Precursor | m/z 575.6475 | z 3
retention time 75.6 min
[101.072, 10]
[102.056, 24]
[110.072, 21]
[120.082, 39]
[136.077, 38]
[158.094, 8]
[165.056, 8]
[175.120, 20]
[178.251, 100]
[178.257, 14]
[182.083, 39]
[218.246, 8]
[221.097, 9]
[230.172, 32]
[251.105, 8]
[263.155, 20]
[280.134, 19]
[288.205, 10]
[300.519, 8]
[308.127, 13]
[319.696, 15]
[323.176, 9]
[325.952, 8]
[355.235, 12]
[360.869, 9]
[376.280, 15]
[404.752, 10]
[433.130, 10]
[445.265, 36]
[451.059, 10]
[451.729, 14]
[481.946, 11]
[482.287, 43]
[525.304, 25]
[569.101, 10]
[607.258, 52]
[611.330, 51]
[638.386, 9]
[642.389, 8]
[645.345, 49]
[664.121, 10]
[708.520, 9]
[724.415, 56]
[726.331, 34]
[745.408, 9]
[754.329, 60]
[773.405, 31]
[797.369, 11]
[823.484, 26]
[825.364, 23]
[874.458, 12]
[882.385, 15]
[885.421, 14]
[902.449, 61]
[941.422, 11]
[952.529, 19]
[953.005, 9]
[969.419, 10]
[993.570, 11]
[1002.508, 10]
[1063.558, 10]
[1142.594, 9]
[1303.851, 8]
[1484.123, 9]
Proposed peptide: [TMT6plex]-SQEAQEVLEGHLR [secure]
PTMs: a TMT 6/10/11-plex tag on the N-terminus
Bonds covered: 9 of 12
Protein: Band 7 protein (Dhaf_3314, B8G2I2)
Location: 131-143
Observed mass: 1723.921 Da
Peptide ends: one end was not made by the enzyme
Order taken from the database: S1-Q2, E3-A4, G10-H11
Fragment annotation: 175.120 y1; 288.205 y2; 482.287 y4; 611.330 y5; 724.415 y6; 823.484 y7; 952.529 y8; 445.265 b2; 645.345 b4; 773.405 b5; 902.449 b6; 158.094 y1-17; 1063.558 y9-17; 885.421 b6-17; 745.408 a5; 874.458 a6; 101.072 Q immonium; 102.056 E immonium; 110.072 H immonium; 230.172 tag ion

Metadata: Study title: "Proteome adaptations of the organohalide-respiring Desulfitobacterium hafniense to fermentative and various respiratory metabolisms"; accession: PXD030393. Sample species: Desulfitobacterium hafniense DCB-2. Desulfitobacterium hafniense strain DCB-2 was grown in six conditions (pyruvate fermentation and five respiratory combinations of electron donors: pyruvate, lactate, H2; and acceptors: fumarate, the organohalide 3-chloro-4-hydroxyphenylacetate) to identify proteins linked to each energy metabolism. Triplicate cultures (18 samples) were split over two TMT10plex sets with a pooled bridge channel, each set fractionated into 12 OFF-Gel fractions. Conditions of this sample: strain: DCB-2; material: cells; extract: OFF-Gel peptide fraction; fraction: 03. The peptides come from proteins digested with trypsin. Fragment spectra were generated by HCD and measured on Orbitrap Fusion Lumos.